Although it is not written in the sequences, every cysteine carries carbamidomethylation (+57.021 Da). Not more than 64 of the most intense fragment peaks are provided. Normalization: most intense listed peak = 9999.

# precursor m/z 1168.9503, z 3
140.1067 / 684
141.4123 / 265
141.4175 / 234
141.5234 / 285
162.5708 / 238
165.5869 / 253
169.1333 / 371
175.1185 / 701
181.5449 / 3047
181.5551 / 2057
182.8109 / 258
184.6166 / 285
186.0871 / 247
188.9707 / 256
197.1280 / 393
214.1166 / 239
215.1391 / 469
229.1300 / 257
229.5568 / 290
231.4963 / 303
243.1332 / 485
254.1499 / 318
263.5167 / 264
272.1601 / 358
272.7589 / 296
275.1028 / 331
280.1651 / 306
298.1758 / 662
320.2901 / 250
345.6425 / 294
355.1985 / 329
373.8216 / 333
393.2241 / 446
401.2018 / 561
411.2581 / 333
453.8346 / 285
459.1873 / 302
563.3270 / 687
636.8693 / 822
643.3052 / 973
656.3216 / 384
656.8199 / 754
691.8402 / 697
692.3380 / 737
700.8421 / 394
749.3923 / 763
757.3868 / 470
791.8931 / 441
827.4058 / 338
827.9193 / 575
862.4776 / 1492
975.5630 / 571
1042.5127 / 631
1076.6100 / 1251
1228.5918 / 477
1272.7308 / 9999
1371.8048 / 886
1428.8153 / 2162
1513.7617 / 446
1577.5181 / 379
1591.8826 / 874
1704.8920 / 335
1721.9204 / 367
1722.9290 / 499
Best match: DSAGQK(+56.03)GTGK(+56.03)WTAISALEYGVPVTLIGEAVFAR
How sure: 0.90
Theoretical neutral mass: 3503.8300 Da
Precursor error: -0.3 ppm
Explained intensity: 69%
Source protein: 6-phosphogluconate dehydrogenase, decarboxylating (PGD, P52209)
Protein positions: 256-288
Precursor neutral mass: 3503.829 Da
Stretches of unproven order: D1-Q5, G7-K10, T12-A13, S15-E18, P22-V23, G27-E28, A29-V30, F31-A32
Marked peaks:
169.1333  internal-VP-CO
175.1185  y1+
186.0871  internal-GQ
197.1280  internal-VP
215.1391  internal-TL
229.1300  y2-NH3+
243.1332  internal-LE
254.1499  internal-GVP
272.1601  internal-AIS
280.1651  internal-PVT-H2O
298.1758  internal-PVT
393.2241  y3+
401.2018  internal-SALE
411.2581  internal-PVTL
459.1873  b5+
563.3270  y5+
636.8693  y12++
643.3052  b6+
656.3216  b12-H2O++
691.8402  b13-H2O++
692.3380  b13-H2O++ isotope
700.8421  b13++
749.3923  y7+
757.3868  b14++
791.8931  b15-H2O++
827.4058  b16-H2O++
862.4776  y8+
975.5630  y9+
1042.5127  b10+
1076.6100  y10+
1228.5918  b11+
1272.7308  y12+
1371.8048  y13+
1428.8153  y14+
1513.7617  b14+
1591.8826  y15+

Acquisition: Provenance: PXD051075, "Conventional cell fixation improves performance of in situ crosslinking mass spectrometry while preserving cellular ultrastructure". The study covers Escherichia coli and Homo sapiens. The sample: strain: A549; material: cells; treatment: 4% formaldehyde fixation; dose: 1 mM labeling reagent; time: 30 min labeling; medium: Ham's F-12K with 10% FBS. Protease for the digest: trypsin. Measured on Orbitrap Eclipse (HCD).